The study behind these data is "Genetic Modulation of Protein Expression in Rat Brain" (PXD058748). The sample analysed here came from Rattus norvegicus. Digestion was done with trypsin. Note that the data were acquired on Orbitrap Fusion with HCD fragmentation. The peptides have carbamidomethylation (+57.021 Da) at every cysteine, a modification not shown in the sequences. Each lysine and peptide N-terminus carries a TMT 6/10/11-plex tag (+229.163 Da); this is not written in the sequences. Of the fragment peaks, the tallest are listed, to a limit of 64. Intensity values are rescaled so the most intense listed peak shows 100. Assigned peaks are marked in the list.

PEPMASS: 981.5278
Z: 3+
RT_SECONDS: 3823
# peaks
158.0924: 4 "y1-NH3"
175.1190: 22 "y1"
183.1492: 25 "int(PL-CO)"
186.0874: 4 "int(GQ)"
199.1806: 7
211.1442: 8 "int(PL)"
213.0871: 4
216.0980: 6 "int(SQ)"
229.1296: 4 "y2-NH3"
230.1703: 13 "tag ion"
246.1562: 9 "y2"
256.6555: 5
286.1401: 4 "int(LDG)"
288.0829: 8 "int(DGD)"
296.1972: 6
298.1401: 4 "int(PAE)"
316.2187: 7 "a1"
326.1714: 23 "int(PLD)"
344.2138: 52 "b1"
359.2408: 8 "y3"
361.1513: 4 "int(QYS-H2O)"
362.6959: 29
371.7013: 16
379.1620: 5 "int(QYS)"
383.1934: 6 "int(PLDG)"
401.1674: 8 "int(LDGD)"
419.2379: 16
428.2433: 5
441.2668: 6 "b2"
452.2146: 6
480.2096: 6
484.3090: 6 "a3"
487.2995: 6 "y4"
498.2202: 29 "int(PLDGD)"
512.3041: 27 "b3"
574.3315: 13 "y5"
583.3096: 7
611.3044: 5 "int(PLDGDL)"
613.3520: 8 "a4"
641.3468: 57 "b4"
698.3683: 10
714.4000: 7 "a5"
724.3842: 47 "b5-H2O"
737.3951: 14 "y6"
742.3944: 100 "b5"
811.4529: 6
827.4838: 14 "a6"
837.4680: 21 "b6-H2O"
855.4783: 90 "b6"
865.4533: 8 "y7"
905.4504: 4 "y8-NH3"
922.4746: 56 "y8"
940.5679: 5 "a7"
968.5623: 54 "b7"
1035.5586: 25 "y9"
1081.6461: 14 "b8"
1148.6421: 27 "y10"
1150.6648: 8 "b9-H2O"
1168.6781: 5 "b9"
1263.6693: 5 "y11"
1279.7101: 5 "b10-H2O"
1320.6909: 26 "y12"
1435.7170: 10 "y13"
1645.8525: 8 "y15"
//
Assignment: NPAETLLLSEPLDGDLLGQYSQLAR (secure)
Mods: only the fixed ones
Monoisotopic mass: 2941.5600 Da
Explained intensity: 88%
Backbone bonds with an ion: 23 of 24
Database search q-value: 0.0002
Order not fixed by the main ion series: P11-L12